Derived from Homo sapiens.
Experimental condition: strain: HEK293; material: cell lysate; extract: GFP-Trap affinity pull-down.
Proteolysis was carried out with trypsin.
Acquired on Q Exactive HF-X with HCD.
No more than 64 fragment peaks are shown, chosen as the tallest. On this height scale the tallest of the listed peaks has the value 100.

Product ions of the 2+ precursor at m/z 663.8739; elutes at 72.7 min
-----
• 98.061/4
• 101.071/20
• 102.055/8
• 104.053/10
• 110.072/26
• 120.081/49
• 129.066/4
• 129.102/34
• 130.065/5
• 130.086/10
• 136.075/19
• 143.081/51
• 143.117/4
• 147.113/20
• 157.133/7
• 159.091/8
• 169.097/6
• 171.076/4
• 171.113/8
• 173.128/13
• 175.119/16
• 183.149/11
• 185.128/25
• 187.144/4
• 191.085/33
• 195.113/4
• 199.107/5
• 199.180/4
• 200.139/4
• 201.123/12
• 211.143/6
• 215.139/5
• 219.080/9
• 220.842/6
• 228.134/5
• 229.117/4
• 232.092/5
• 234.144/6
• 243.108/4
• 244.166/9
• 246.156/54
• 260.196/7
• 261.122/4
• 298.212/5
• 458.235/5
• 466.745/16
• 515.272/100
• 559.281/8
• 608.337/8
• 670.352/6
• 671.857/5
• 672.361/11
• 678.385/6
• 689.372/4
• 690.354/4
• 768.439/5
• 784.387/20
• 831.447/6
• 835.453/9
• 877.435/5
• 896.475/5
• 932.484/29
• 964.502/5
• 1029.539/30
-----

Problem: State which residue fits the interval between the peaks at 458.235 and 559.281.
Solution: Gap of 101.046 observed, consistent with residue mass 101.048 for threonine (T).

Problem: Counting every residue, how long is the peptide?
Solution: The peptide is 12 residues long.

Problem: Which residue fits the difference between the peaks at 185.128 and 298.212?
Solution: Gap 113.084: leucine or isoleucine (L/I), residue mass 113.084.

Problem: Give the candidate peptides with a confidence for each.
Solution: LALPPYLTPDAR
Est. probability: 0.99
Alternative assignments: -

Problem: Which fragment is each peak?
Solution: 515.272 y9 2+, 246.156 y2, 1029.539 y9, 932.484 y8, 185.128 b2, 136.075 imm(Y), 466.745 y8 2+, 175.119 y1, 672.361 y6, 559.281 y5, 157.133 a2, 458.235 y4, 298.212 b3

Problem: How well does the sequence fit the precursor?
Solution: Theoretical m/z = 663.8744, thus error = -0.8 ppm.